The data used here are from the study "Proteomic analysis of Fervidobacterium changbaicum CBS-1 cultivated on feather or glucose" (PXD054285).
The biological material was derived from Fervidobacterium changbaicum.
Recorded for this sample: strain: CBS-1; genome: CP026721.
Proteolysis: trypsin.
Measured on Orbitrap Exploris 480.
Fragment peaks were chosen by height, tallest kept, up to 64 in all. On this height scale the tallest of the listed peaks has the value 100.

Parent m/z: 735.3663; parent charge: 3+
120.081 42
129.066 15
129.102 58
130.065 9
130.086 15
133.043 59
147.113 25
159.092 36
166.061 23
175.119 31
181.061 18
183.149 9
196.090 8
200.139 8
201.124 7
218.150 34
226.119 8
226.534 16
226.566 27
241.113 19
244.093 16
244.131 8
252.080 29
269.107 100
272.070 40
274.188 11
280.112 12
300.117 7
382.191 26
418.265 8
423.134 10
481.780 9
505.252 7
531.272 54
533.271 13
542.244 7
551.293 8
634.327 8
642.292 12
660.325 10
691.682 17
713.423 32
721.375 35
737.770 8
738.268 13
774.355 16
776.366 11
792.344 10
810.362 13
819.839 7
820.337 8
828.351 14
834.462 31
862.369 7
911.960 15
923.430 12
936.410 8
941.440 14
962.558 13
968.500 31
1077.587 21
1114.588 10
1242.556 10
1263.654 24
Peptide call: MHLEDTTLWDKISSETVAK (near certain, 99%)
Theoretical neutral mass: 2203.0831 Da | Protein: ABC transporter permease (CBS1_04830, A0ABX5QRX3) | Protein's organism: Fervidobacterium changbaicum
Labelled peaks: 269.107 (b_2+), 129.102 (y_1-H2O+), 159.092 (imm W), 721.375 (y_7+), 218.150 (y_2+), 834.462 (y_8+), 968.500 (y_17++), 382.191 (b_3+), 147.113 (y_1+), 1263.654 (y_11+), 1077.587 (y_10+), 241.113 (a_2+), 911.960 (y_16++), 130.086 (y_1-NH3+), 941.440 (b_8+), 828.351 (b_7+), 962.558 (y_9+), 923.430 (b_8-H2O+), 1242.556 (b_10+), 481.780 (y_9++), 200.139 (y_2-H2O+), 418.265 (y_4+), 201.124 (y_2-NH3+)